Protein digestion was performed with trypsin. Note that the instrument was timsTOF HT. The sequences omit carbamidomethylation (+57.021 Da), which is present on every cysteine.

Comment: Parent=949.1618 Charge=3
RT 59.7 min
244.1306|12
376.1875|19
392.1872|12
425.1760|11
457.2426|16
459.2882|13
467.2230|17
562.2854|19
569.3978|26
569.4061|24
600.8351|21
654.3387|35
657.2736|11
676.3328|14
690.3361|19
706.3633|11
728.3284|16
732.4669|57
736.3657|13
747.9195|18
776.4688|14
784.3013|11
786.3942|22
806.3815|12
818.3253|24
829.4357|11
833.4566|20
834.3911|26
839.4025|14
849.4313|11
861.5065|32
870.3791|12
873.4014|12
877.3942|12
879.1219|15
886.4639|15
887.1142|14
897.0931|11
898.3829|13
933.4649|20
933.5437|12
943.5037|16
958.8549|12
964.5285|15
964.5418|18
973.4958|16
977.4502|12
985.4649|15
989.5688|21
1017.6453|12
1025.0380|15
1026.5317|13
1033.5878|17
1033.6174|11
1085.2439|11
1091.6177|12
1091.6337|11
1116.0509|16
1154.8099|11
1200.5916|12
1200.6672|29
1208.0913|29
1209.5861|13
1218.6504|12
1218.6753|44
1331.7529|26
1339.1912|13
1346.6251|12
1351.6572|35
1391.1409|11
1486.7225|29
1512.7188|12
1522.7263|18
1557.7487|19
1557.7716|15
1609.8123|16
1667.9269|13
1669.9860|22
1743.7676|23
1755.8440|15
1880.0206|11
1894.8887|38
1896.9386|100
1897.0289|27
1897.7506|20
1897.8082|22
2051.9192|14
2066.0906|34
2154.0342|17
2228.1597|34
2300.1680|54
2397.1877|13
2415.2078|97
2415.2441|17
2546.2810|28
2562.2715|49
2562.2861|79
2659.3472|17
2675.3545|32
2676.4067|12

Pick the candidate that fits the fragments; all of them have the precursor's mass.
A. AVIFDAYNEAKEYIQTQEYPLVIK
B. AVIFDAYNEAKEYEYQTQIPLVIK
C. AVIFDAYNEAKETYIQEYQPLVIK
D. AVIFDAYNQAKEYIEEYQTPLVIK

A: AVIFDAYNEAKEYIQTQEYPLVIK. Matching the b and y ions to the spectrum gives 16 for A, 11 for B, 11 for C and 8 for D.

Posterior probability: 0.99
Identified fragments: 376.1875 -> internal IFD, 569.4061 -> y(5), 600.8351 -> y(10)-H2O++, 676.3328 -> b(12)++, 732.4669 -> y(6), 747.9195 -> y(12)++, 861.5065 -> y(7), 877.3942 -> b(8)-NH3, 989.5688 -> y(8), 1025.0380 -> y(17)-NH3++, 1200.6672 -> y(10)-H2O, 1208.0913 -> y(20)++, 1218.6753 -> y(10), 1331.7529 -> y(11), 1351.6572 -> b(12), 1609.8123 -> b(14)-H2O, 1755.8440 -> b(15), 2066.0906 -> y(17), 2300.1680 -> y(19), 2397.1877 -> y(20)-H2O, 2415.2078 -> y(20), 2562.2715 -> y(21), 2675.3545 -> y(22)